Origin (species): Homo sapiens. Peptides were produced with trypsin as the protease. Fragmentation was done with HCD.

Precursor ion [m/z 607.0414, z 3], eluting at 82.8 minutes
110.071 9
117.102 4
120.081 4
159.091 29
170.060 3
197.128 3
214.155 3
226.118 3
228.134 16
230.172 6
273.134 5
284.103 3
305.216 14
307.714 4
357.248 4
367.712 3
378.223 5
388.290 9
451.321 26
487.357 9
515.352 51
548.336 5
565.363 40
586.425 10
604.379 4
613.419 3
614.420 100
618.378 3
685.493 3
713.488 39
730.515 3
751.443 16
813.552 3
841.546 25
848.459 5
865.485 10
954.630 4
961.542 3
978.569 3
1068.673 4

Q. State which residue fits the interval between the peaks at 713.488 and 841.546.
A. Taking the difference yields 128.058, in agreement with glutamine (Q), residue mass 128.059.

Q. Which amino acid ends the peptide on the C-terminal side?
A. Residue: lysine (K).

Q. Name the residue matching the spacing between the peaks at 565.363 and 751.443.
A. They sit 186.080 apart, and that matches tryptophan (W) (residue mass 186.079).

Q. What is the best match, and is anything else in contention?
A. [+304.2071]-PLVVQLNWNK[+304.2071]
P(correct): 0.99
Competing matches: nothing close

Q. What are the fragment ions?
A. 451.32 -> y1; 565.36 -> y2; 751.44 -> y3; 865.49 -> y4; 978.57 -> y5; 515.35 -> b2; 614.42 -> b3; 713.49 -> b4; 841.55 -> b5; 954.63 -> b6; 1068.67 -> b7; 548.34 -> y2-NH3; 367.71 -> y3-NH3++; 848.46 -> y4-NH3; 961.54 -> y5-NH3; 487.36 -> a2; 586.43 -> a3; 685.49 -> a4; 813.55 -> a5; 228.13 -> int. VQ; 159.09 -> immonium W; 305.22 -> whole tag